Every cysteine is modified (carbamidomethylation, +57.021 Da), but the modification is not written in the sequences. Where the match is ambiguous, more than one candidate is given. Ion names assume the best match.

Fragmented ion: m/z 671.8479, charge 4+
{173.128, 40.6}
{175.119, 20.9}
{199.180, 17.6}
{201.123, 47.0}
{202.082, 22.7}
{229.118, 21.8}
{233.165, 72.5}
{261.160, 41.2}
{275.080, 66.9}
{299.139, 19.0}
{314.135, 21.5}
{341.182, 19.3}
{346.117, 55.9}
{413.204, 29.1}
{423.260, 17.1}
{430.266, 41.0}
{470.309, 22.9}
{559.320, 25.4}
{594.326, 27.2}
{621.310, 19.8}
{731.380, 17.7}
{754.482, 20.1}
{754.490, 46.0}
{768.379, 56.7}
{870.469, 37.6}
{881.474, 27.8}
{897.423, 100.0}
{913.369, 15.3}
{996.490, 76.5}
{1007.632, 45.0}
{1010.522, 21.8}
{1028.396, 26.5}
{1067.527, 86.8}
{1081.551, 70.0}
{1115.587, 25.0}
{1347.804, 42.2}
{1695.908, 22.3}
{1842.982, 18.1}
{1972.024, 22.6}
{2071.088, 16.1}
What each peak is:
* 430.266 = y4
* 754.482 = y7
* 1007.632 = y10
* 1347.804 = y13
* 1695.908 = y16
* 1842.982 = y17
* 1972.024 = y18
* 2071.088 = y19
* 202.082 = b2
* 299.139 = b3
Best candidate: SNPSEVVEFSTCPDKPGVPVKPSVK (prob. 90%)
Modifications: only the fixed ones; Matched intensity: 19%; Bonds covered: 10 of 24; Observed mass: 2683.362 Da

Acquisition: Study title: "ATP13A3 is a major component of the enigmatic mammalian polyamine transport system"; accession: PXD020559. Source organism: Cricetulus griseus. Sample conditions: strain: CHO cells; material: cells; extract: membrane fraction. Protein digestion was performed with trypsin. The mass spectrometer used for acquisition was Q Exactive HF. Fragments with a clear isotope pattern were recalculated as singly charged ions.